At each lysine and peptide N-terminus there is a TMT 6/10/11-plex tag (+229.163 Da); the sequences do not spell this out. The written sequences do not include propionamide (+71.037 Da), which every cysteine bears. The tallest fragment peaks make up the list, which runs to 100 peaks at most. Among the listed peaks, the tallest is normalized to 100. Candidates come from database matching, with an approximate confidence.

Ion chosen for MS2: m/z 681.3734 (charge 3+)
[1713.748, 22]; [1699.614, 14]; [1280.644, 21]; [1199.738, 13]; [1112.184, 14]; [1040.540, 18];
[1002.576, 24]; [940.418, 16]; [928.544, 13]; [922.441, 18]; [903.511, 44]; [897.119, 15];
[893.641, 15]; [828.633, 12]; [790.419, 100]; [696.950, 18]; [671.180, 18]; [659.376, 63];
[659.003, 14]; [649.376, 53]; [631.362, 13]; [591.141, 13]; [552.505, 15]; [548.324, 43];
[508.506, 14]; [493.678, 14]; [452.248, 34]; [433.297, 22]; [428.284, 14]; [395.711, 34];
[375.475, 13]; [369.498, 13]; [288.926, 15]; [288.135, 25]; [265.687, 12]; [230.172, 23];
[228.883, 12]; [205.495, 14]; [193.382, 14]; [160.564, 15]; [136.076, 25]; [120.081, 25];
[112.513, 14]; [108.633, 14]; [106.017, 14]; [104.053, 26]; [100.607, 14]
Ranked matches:
- GAMGIMLVYDITN[Deamidated]GK	99%
Mods: deamidation on N13 | Chemical formula: C85[13C]8H154N18[15N]2O26S2 | Theoretical neutral mass: 2041.0994 Da | Mass error: -0.5 ppm | Share of listed intensity explained: 46% | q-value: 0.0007 | Organism: Mus musculus | Observed mass: 2041.098 Da
Explained peaks: 104.053 imm M; 136.076 imm Y; 230.172 whole tag; 433.297 y2; 548.324 y3; 631.362 y4-H2O; 649.376 y4; 659.376 b5; 790.419 b6; 903.511 b7; 1002.576 b8; 1040.540 y7; 1280.644 b10

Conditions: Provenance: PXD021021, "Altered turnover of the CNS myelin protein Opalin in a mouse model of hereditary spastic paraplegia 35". Species sampled: Mus musculus. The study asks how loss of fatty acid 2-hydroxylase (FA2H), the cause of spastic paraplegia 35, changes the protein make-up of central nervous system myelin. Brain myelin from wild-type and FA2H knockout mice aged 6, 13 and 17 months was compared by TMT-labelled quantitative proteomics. Conditions of this sample: material: brain myelin; mixed conditions: wild type and FA2H knockout at 6, 13 and 17 months. Digestion of the proteins employed trypsin. The peptides were measured on LTQ Orbitrap Velos. Multiply charged fragments may be listed at their singly charged m/z, since the data were charge-deconvoluted.